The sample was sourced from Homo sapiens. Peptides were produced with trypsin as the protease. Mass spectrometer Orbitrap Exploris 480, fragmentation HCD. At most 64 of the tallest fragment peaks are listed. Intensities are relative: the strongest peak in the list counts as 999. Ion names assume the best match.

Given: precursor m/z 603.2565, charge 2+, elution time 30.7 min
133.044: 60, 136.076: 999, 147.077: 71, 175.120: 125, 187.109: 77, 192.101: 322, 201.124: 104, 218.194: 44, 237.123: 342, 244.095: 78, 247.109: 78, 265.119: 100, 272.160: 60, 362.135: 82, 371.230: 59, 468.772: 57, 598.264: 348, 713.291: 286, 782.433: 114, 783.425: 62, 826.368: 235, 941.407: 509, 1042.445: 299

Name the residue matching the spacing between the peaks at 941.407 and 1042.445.
Between the peaks lies a gap of 101.038, matching threonine (T), for which the residue mass is 101.048.

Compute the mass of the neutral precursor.
Applying (m/z − 1.00728) × 2 yields 1204.498 Da.

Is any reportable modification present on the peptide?
Modifications to report: none.

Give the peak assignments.
y(1) = 175.120, y(4) = 598.264, y(5) = 713.291, y(6) = 826.368, y(7) = 941.407, y(8) = 1042.445, b(2) = 265.119, b(2)-H2O = 247.109, b(3)-H2O = 362.135, a(2) = 237.123, imm(Y) = 136.076

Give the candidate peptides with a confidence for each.
1. YTDIDYMER (prob. 90%)